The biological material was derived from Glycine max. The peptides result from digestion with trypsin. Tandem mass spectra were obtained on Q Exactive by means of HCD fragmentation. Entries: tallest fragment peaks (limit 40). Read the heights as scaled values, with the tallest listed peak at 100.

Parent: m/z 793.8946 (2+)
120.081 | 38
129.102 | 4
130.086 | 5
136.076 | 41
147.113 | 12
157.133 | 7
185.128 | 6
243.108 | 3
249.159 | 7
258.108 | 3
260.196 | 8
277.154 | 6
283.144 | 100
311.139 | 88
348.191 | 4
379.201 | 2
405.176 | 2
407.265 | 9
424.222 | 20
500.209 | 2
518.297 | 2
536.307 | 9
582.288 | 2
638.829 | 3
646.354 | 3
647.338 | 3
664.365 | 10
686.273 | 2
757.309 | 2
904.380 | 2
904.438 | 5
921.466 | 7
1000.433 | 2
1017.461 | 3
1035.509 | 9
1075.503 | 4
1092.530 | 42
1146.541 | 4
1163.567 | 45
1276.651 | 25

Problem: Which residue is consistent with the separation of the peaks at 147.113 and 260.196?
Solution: The two peaks differ by 113.083; this matches leucine or isoleucine (L/I), residue mass 113.084.

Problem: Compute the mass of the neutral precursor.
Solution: 1585.775 Da [(m/z − 1.00728) × 2].

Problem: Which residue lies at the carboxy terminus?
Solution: K, that is, lysine.

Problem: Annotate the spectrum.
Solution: 283.144 (a2); 311.139 (b2); 1163.567 (y10); 1092.530 (y9); 136.076 (immonium Y); 120.081 (immonium F); 1276.651 (y11); 424.222 (b3); 147.113 (y1); 664.365 (y5); 1035.509 (y8); 407.265 (y3); 536.307 (y4); 260.196 (y2); 157.133 (LA-28 internal); 921.466 (y7); 249.159 (YL-28 internal); 277.154 (YL internal); 185.128 (LA internal); 130.086 (y1-17); 904.438 (y7-17); 1146.541 (y10-17); 129.102 (y1-18); 1075.503 (y9-17); 348.191 (YLA internal); 243.108 (NQ internal); 647.338 (y5-17); 638.829 (y11^2); 258.108 (QE internal); 646.354 (y5-18); 500.209 (NQEQ internal); 518.297 (y4-18); 405.176 (QEF internal); 582.288 (y10^2)

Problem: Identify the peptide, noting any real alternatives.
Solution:
#1 FYLAGNQEQEFLK, probability 99%